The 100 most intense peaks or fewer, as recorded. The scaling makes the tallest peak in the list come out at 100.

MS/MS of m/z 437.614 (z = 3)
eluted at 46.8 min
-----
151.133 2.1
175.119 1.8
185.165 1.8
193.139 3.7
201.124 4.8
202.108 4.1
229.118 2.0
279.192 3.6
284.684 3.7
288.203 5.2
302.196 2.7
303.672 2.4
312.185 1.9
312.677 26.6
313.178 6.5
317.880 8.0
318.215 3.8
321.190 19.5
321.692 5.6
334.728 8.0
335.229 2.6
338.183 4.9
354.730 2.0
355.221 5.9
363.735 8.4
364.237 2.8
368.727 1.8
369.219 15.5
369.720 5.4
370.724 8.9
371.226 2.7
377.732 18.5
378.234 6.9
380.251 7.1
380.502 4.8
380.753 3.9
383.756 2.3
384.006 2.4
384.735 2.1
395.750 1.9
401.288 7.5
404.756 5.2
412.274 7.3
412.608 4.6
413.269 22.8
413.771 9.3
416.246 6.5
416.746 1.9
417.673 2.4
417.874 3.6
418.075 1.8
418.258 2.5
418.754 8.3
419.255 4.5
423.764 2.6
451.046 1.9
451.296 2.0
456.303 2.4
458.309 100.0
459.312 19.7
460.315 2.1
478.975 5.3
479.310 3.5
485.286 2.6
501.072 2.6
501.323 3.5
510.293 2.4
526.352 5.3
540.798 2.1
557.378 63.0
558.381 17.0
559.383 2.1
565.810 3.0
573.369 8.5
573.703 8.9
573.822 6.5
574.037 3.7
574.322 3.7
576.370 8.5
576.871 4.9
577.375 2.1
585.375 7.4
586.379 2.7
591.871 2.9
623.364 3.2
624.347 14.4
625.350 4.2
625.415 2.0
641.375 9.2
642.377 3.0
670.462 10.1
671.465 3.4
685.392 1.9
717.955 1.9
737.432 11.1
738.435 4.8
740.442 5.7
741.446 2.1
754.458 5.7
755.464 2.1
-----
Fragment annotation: 175.12 [y1] | 288.20 [y2] | 401.29 [y3] | 458.31 [y4] | 557.38 [y5] | 279.19 [y5 2+] | 670.46 [y6] | 591.87 [y10 2+] | 526.35 [b4] | 641.38 [b5] | 321.19 [b5 2+] | 754.46 [b6] | 377.73 [b6 2+] | 384.74 [y7-NH3 2+] | 623.36 [b5-H2O] | 624.35 [b5-NH3] | 312.19 [b5-H2O 2+] | 312.68 [b5-NH3 2+] | 737.43 [b6-NH3] | 368.73 [b6-H2O 2+] | 369.22 [b6-NH3 2+] | 418.26 [b7-H2O 2+] | 418.75 [b7-NH3 2+] | 201.12 [int. DI-CO] | 229.12 [int. DI] | 313.18 [b5-NH3 2+ isotope] | 321.69 [b5 2+ isotope] | 369.72 [b6-NH3 2+ isotope] | 378.23 [b6 2+ isotope] | 419.26 [b7-NH3 2+ isotope] | 459.31 [y4 isotope] | 460.32 [y4 2nd isotope] | 558.38 [y5 isotope] | 559.38 [y5 2nd isotope] | 625.35 [b5-NH3 isotope] | 642.38 [b5 isotope] | 671.47 [y6 isotope] | 738.44 [b6-NH3 isotope] | 755.46 [b6 isotope]
Call: KRIQDIVGILR
Probability correct: 0.99
Matched intensity: 62% | Backbone bonds with an ion: 8 of 10 | From protein: 28S rRNA (cytosine(4447)-C(5))-methyltransferase (NOP2, P46087) | Location: 241-251 | Neutral mass: 1309.820 Da | Order not shown by the fragments: R2-Q4

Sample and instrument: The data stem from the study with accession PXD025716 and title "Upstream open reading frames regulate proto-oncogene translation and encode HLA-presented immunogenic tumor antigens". Sample origin: Homo sapiens. The spectra come from peptides that were not subjected to protease digestion. The experiment used CID for fragmentation.